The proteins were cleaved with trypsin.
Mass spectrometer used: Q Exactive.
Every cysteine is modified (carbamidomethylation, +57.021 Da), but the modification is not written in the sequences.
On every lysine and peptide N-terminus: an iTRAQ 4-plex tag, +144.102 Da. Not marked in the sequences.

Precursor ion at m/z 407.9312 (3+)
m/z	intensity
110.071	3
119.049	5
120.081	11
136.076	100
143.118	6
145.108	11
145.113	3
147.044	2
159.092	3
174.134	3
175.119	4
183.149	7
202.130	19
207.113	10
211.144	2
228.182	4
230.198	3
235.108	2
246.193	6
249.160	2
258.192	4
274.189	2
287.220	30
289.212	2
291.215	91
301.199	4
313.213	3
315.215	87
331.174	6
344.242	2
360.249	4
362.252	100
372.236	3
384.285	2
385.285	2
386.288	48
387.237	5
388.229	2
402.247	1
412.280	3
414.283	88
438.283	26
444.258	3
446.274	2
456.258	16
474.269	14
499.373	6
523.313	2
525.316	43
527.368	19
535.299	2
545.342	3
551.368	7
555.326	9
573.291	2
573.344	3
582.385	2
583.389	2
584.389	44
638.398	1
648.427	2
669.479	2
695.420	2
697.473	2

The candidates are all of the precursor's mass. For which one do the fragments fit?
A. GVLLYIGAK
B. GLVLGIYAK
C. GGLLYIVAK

B - GLVLGIYAK. Matched ions (b and y): 7 for A, 11 for B and 4 for C.

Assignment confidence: 99%
Identified fragments:
136.076	immonium Y
145.108	tag ion
174.134	a1
202.130	b1
207.113	int(YA-CO)
235.108	int(YA)
274.189	y1-NH3
287.220	a2
291.215	y1
315.215	b2
344.242	y2-H2O
362.252	y2
386.288	a3
414.283	b3
499.373	a4
525.316	y3
527.368	b4
584.389	b5
638.398	y4
669.479	a6
695.420	y5
697.473	b6